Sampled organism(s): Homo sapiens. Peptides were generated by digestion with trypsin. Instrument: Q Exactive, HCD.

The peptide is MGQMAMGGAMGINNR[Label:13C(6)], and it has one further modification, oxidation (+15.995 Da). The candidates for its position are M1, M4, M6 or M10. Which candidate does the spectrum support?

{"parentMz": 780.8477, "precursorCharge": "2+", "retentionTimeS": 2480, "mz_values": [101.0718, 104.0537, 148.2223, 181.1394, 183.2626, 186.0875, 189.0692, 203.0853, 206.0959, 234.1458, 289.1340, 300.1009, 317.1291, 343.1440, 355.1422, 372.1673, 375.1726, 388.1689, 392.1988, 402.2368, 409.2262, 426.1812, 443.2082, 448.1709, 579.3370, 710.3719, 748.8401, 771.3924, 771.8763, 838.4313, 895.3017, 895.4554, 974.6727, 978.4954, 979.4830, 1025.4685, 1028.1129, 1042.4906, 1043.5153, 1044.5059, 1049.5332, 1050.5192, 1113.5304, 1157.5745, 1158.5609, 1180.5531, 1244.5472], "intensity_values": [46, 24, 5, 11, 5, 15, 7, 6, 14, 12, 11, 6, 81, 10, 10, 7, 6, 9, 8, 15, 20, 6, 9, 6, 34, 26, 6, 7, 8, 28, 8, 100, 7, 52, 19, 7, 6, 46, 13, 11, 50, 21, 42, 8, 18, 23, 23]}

What is seen for b4 at 448.1709, y10 at 1042.4906 and y11 at 1113.5304 fits M6 and does not fit M4. y6 at 710.3719, y8 at 838.4313 and y9 at 895.4554 can be matched with the modification on M6, but not with it on M10. The evidence from b3 at 317.1291, y10 at 1042.4906 and y11 at 1113.5304 fits M6 and not M1. It is on M6, making the peptide MGQMAM[Oxidation]GGAMGINNR[Label:13C(6)].

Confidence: almost certain, 99%
Marked peaks: {"immonium Q": 101.0718, "immonium M": 104.0537, "y1": 181.1394, "int(GQ)": 186.0875, "b2": 189.0692, "int(MA)": 203.0853, "a3": 289.1340, "b3-NH3": 300.1009, "b3": 317.1291, "int(GQMA)": 388.1689, "y3-NH3": 392.1988, "y3": 409.2262, "b4": 448.1709, "y5": 579.3370, "y6": 710.3719, "y8": 838.4313, "y9": 895.4554, "y10-CH4SO": 978.4954, "y10-NH3": 1025.4685, "y10": 1042.4906, "y11-CH4SO": 1049.5332, "y11": 1113.5304}